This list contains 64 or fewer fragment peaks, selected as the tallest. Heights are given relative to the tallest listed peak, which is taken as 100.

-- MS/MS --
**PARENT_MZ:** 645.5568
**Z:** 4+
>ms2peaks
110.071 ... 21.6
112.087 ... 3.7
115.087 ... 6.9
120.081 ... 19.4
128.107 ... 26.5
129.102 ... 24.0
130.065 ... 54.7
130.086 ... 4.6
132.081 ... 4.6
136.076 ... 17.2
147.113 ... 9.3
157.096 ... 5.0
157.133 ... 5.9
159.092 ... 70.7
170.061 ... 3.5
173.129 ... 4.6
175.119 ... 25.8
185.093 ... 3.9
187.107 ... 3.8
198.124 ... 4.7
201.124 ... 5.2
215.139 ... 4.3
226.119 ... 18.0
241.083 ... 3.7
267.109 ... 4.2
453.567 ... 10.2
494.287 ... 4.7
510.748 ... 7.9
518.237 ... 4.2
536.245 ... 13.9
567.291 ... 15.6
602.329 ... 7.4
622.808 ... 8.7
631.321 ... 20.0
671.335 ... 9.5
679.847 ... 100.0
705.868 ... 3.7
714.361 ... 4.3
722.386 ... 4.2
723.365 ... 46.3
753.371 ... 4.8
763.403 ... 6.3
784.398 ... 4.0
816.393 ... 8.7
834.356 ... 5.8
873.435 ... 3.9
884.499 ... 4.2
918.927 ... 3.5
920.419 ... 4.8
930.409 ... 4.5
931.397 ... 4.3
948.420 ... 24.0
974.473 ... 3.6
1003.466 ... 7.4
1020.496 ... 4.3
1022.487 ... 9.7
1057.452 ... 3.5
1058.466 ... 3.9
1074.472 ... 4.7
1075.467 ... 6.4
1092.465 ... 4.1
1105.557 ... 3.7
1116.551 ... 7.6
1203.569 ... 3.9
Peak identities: y(1)+ +R at 175.119 | y(3)+ +YR at 494.287 | y(7)+ at 1020.496 | y(7)++ at 510.748 | y(8)++ +L at 567.291 | y(9)++ +Q at 631.321 | y(10)++ +P at 679.847 | y(10)+++ at 453.567 | y(11)++ +S at 723.365 | y(16)++ at 1022.487 | b(4)+ at 536.245 | b(8)+ at 948.420 | y(5)-NH3+ at 753.371 | y(7)-NH3+ at 1003.466 | y(8)-NH3+ at 1116.551 | y(9)-NH3++ at 622.808 | y(10)-NH3++ at 671.335 | y(11)-H2O++ at 714.361 | y(19)-H2O++ at 1203.569 | b(4)-H2O+ at 518.237 | b(8)-H2O+ at 930.409 | b(8)-NH3+ at 931.397 | a(1)+ at 128.107 | a(8)+ at 920.419 | int. PS-CO at 157.096 | int. LS-CO at 173.129 | int. PS at 185.093 | int. PQ-CO at 198.124 | int. LS at 201.124 | int. PQ at 226.119 | int. EH at 267.109 | imm. H at 110.071 | imm. R-NH3 at 112.087 | imm. F at 120.081 | imm. Y at 136.076 | imm. W at 159.092
Candidate: [Acetyl]-LNEHPSNNWSPQLSYFEYRR (80%)

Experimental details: The material is from Homo sapiens. Sample conditions: material: integrin adhesion complexes from keratinocytes; time: 72 h culture; extract: DTBP-crosslinked integrin adhesion complex isolation, in-gel trypsin digestion. The proteins were cleaved with trypsin. Acquisition was done on Q Exactive HF.